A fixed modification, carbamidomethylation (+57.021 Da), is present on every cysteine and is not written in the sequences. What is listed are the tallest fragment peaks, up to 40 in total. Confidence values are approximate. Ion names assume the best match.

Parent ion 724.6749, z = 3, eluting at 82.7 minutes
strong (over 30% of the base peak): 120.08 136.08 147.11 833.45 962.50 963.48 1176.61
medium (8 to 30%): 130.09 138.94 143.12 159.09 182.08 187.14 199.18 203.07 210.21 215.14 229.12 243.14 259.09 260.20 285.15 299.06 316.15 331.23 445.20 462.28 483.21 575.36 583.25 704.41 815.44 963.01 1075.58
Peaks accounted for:
ion	m/z
y1-17	130.09
imm(Y)	136.08
y1	147.11
int. TL-28	187.14
b2	203.07
int. TL	215.14
int. DL	229.12
int. LE	243.14
y2	260.20
b3	316.15
y3	331.23
b4	445.20
y4	462.28
y5	575.36
y6	704.41
y7-18	815.44
y7	833.45
y8	962.50
y9	1075.58
y10	1176.61
Call: SDLEMQYETLQ[Deamidated]EELMALK (very high)
Precursor error: +0.7 ppm
Backbone bonds with an ion: 13 of 17
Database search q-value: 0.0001
Protein match: Keratin, type I cytoskeletal 9 (KRT9, P35527)
Organism: Homo sapiens
Measured neutral mass: 2171.003 Da
Stretches of unproven order: S1-D2, M5-E8

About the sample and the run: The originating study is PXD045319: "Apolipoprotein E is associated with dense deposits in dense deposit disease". Derived from Homo sapiens. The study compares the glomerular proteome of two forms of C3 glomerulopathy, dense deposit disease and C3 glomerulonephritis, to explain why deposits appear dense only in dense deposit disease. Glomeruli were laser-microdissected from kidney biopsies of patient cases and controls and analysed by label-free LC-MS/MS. The enzyme used for digestion was trypsin.